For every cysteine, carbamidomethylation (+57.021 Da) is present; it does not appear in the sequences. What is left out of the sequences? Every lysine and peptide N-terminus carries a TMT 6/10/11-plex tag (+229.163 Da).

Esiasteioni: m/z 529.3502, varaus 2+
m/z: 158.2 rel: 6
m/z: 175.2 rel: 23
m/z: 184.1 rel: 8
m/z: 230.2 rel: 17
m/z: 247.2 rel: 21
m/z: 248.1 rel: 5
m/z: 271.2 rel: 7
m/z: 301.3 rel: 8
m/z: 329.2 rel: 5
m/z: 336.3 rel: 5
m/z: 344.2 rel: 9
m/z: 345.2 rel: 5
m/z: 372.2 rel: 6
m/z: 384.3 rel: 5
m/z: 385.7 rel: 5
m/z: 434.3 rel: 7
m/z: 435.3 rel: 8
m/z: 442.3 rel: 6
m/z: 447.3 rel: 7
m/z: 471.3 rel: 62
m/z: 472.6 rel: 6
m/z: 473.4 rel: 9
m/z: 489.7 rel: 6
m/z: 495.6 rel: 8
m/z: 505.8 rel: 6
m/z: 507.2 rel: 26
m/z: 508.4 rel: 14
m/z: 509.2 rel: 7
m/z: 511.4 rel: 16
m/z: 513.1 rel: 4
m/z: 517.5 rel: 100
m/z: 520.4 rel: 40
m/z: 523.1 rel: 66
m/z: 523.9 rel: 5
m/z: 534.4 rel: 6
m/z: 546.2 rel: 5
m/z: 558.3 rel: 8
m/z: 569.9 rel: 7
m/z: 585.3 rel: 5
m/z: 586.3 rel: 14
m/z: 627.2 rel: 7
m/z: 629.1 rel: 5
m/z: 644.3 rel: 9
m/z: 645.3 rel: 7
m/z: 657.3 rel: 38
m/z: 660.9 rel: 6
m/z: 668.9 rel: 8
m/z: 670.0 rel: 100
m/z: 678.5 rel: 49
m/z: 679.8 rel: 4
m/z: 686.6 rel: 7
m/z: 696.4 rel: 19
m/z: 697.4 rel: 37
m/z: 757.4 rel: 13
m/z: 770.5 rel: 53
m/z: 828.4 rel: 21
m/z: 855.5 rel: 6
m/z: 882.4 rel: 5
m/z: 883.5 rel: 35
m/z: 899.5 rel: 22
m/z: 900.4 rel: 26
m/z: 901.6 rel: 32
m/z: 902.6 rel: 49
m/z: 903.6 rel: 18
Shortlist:
1) AATLALLR, 99%
PTMs: only the fixed ones
Elemental formula: C45[13C]4H89N12[15N]O12
Monoisotopic mass: 1056.6858 Da
Bond coverage: 7 of 7
Protein: CCR4-NOT transcription complex subunit 1 (PAPYR_2662, A0ABQ8UNT2)
Protein's organism: Paratrimastix pyriformis
Neutral mass: 1056.686 Da
Residues whose order the peaks leave open: none
Labelled peaks: b6 (770.5); prec-H2O++ (520.4); b5 (657.3); b7 (883.5); y1 (175.2); b4 (586.3); y7 (757.4); b3 (473.4); a2 (344.2); b1 (301.3); a4 (558.3); y2-NH3 (271.2); b2 (372.2); a7 (855.5); y5 (585.3); y3-NH3 (384.3)

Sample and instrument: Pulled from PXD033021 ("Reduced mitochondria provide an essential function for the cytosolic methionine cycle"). Sample: Paratrimastix pyriformis. Conditions of this sample: material: cells; tmt channels: differential centrifugation subcellular fractions (LOPIT). Proteins were subjected to digestion with trypsin. Instrument: Orbitrap Fusion; fragmentation: CID. MS2 resolution: low (0.5 m/z tolerance).